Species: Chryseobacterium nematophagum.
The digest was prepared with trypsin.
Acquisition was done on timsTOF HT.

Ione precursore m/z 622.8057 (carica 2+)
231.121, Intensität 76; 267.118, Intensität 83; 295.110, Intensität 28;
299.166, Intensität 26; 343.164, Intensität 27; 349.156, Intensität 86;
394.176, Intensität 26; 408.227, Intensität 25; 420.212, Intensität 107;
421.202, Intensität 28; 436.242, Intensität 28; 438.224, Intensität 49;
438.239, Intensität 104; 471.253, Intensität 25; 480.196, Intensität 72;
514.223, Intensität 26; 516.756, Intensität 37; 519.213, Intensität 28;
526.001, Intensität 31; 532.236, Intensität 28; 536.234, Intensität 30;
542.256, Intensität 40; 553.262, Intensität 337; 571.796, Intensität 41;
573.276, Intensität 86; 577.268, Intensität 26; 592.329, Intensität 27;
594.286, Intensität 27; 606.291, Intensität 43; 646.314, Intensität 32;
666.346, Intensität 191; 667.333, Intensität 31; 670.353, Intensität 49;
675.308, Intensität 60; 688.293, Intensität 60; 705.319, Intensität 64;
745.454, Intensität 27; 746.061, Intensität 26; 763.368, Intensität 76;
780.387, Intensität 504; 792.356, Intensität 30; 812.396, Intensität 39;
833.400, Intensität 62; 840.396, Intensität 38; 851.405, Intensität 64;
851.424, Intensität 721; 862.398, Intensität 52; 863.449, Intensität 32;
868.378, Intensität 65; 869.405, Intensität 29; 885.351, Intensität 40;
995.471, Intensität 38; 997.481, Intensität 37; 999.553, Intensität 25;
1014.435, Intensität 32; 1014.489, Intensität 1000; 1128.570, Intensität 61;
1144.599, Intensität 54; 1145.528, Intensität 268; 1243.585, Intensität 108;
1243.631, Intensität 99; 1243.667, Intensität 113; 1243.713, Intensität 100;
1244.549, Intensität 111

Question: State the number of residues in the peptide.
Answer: Peptide length = 10 residues.

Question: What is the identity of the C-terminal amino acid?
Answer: Lysine, i.e. K.

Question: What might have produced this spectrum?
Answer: VMYANIDQYK
Chance of being right: 99%
Also possible: -

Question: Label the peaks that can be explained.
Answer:
* 438.24 = y3
* 553.26 = y4
* 666.35 = y5
* 780.39 = y6
* 851.42 = y7
* 1014.49 = y8
* 1145.53 = y9
* 573.28 = y9(2+)
* 394.18 = b3
* 536.23 = y4-NH3
* 763.37 = y6-NH3
* 675.31 = b6-NH3
* 267.12 = internal MY-CO
* 295.11 = internal MY

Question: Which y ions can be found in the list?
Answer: y3, y4, y5, y6, y7, y8 and y9.

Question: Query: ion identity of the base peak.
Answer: The peak at m/z 1014.489 is assigned to y8, which represents the last 8 residues (YANIDQYK), charge 1+.

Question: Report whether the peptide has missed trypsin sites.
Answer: No.